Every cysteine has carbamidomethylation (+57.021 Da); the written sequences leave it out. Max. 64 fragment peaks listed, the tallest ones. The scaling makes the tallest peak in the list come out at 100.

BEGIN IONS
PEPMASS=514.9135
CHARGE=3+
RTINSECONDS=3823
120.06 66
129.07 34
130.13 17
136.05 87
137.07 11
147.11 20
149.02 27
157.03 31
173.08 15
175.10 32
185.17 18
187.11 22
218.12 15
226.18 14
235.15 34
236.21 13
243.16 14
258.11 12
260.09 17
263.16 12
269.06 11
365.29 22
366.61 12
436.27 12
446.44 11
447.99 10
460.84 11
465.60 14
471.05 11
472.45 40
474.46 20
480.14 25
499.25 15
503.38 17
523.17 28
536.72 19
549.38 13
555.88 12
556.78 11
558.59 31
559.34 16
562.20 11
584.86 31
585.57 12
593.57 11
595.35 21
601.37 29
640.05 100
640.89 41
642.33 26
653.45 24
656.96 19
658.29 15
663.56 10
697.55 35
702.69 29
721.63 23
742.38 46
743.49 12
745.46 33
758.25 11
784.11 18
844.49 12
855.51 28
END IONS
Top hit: MQADNKLFDDFAK
Reliability: very high, 99%
PTMs: none | Molecular formula: C68H103N17O22S | Calculated mass: 1541.7184 Da | Precursor mass error: +0.2 ppm | Explained intensity: 25% | Neutral mass: 1541.719 Da | Residues the ladder does not order: M1-Q2, A3-D4, N5-K6
Assigned peaks:
m/z 120.06: imm. F
m/z 129.07: y1-H2O
m/z 147.11: y1
m/z 218.12: y2
m/z 243.16: b2-NH3
m/z 260.09: b2
m/z 365.29: y3
m/z 480.14: y4
m/z 549.38: y9++
m/z 595.35: y5
m/z 642.33: y11++
m/z 663.56: b11++
m/z 742.38: y6
m/z 743.49: y6 isotope
m/z 855.51: y7

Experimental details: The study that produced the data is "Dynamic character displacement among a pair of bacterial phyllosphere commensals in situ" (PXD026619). Species listed for the study: Rhizobium sp. Leaf68 and Sphingomonas sp. Leaf257. Proteolysis: trypsin. Tandem mass spectra were obtained on Orbitrap Fusion by means of HCD fragmentation. Low-resolution MS/MS; allow 0.5 m/z on fragment masses.